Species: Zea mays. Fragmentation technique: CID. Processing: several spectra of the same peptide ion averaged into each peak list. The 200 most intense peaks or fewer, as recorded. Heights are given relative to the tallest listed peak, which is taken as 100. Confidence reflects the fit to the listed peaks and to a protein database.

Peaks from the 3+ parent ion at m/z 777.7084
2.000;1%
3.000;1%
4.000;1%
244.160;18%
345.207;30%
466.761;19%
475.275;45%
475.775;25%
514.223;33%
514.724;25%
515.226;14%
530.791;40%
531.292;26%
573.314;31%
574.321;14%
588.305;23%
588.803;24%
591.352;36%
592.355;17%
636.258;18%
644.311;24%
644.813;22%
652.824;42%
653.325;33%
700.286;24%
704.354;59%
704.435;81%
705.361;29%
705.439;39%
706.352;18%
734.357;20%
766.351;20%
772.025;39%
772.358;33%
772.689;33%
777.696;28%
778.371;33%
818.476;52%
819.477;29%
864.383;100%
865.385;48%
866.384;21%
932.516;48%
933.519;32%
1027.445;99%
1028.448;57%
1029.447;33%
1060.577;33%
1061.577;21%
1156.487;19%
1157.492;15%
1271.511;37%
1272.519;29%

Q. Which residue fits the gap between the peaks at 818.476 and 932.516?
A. Between the peaks lies a gap of 114.040, matching asparagine (N), for which the residue mass is 114.043.

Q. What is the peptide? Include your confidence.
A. ILNHLINNQN[Deamidated]EYC[Carbamidomethyl]MEVTPK (99%)

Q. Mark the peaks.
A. {"244.160": "y2", "345.207": "y3", "573.314": "y5", "704.354": "y6", "864.383": "y7", "1027.445": "y8", "514.223": "y8++", "1156.487": "y9", "1271.511": "y10", "636.258": "y10++", "700.286": "y11++", "591.352": "b5", "704.435": "b6", "818.476": "b7", "932.516": "b8", "466.761": "b8++", "1060.577": "b9", "530.791": "b9++", "588.305": "b10++", "652.824": "b11++", "734.357": "b12++", "644.311": "b11-NH3++", "772.025": "precursor-NH3+++", "777.696": "precursor+++", "514.724": "y8++ iso1", "515.226": "y8++ iso2", "531.292": "b9++ iso1", "574.321": "y5 iso1", "588.803": "b10++ iso1", "592.355": "b5 iso1", "644.813": "b11-NH3++ iso1", "653.325": "b11++ iso1", "705.361": "y6 iso1", "705.439": "b6 iso1", "706.352": "y6 iso2", "772.358": "precursor-NH3+++ iso1", "772.689": "precursor-NH3+++ iso2", "819.477": "b7 iso1", "865.385": "y7 iso1", "866.384": "y7 iso2", "933.519": "b8 iso1", "1028.448": "y8 iso1", "1029.447": "y8 iso2", "1061.577": "b9 iso1", "1157.492": "y9 iso1", "1272.519": "y10 iso1"}

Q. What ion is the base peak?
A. The peak at m/z 864.383 is the ion y7, which here means the last 7 residues (CMEVTPK), charge 1+.

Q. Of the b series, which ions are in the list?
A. b5, b6, b7, b8, b9, b10, b11 and b12.

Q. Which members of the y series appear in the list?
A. y2, y3, y5, y6, y7, y8, y9, y10 and y11.

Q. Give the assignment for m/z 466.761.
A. The ion at m/z 466.761 is b8++, corresponding to the first 8 residues (ILNHLINN), charge 2+.